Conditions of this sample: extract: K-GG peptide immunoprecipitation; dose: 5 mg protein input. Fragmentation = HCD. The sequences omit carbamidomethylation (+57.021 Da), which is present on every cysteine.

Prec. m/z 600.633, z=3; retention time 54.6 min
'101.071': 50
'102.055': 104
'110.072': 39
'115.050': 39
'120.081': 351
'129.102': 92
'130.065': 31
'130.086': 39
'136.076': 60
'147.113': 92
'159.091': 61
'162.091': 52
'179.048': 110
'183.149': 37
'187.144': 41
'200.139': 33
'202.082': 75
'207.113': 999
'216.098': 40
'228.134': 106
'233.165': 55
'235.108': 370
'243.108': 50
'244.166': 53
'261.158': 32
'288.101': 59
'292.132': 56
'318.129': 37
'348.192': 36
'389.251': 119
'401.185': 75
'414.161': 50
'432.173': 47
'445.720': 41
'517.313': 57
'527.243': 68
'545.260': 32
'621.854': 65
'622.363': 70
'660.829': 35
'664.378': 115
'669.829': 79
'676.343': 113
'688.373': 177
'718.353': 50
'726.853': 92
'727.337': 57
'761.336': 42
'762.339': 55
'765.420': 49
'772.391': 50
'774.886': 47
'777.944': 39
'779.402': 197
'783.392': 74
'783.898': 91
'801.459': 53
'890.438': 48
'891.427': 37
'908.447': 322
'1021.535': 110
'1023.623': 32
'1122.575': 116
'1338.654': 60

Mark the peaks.
261.158 → y2 +KN
389.251 → y3 +K
517.313 → y4 +Q
664.378 → y5 +F
779.402 → y6 +D
908.447 → y7 +E
1021.535 → y8 +I
1122.575 → y9 +T
1338.654 → y11 +SE
669.829 → y11^2
726.853 → y12^2 +N
783.392 → y13^2 +I
235.108 → b2 +SF
348.192 → b3 +I
115.050 → y1-H2O
890.438 → y7-H2O
891.427 → y7-NH3
445.720 → y7-H2O^2
660.829 → y11-H2O^2
774.886 → y13-NH3^2
207.113 → a2
200.139 → internal IN-CO
202.082 → internal NS
228.134 → internal IN
318.129 → internal SET
432.173 → internal NSET
101.071 → imm. Q
102.055 → imm. E
120.081 → imm. F
783.898 → y13^2 13C

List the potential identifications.
SFINSETIEDFQKKN (99%)

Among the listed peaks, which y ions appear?
y2, y3, y4, y5, y6, y7, y8, y9, y11, y12 and y13.

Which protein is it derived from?
Zinc finger protein 518B (ZNF518B, Q9C0D4), residues 453 to 467.

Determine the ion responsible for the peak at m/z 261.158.
The peak at m/z 261.158 belongs to y2, i.e. the last 2 residues (KN), charge 1+.

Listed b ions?
b2 and b3.